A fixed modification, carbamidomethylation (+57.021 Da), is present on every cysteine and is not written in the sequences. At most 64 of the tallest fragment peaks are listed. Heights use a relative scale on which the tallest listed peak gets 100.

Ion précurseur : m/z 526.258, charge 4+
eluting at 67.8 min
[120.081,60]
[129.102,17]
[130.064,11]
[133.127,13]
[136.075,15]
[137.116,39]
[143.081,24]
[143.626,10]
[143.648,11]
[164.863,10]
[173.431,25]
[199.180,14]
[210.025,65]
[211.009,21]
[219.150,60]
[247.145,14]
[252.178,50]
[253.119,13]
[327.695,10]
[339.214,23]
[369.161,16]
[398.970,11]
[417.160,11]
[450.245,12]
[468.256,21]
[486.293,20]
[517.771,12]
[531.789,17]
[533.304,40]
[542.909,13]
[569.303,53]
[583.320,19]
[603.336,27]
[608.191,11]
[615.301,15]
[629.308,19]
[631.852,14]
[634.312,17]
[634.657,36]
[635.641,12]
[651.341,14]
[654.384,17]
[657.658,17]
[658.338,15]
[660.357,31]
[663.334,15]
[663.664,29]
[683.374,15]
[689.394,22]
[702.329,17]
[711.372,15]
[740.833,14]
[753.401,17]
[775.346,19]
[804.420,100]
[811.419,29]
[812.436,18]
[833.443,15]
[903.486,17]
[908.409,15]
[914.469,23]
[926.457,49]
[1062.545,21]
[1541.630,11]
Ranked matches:
#1 GGSGSHNWGTVK[Label:13C(6)15N(2)]DELTESPK[Label:13C(6)15N(2)] [99%]
Cleavages seen: 13 of 19; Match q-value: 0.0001; Organism: Homo sapiens; Observed mass: 2101.003 Da; Order not shown by the fragments: S5-N7, T10-V11, E14-L15, P19-K20
What each peak is: 137.116 -> y1-18, 252.178 -> y2, 339.214 -> y3, 450.245 -> y4-18, 468.256 -> y4, 531.789 -> y9^2+, 569.303 -> y5, 615.301 -> y16^3+, 631.852 -> y11^2+, 634.312 -> y17^3+, 651.341 -> y12-18^2+, 660.357 -> y12^2+, 663.334 -> y18^3+, 663.664 -> y18^3+ isotope, 753.401 -> y13^2+, 811.419 -> y7, 926.457 -> y8, 1062.545 -> y9

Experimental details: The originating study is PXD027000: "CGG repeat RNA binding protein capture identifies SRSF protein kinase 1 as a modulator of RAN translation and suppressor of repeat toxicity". The sample is from Homo sapiens. Triplex SILAC HEK293T, PP7-tagged RNA baits captured with PCP-3xFLAG on M2 FLAG beads; on-bead DTT reduction and trypsin digestion; 50 cm PepMap C18 nano-LC, 180 min gradient; Orbitrap Fusion. Sample conditions: strain: HEK293T; material: cells; extract: FLAG pull-down of PP7-tagged RNA. Proteins were proteolysed with trypsin. Fragment spectra were generated by HCD and measured on Orbitrap Fusion.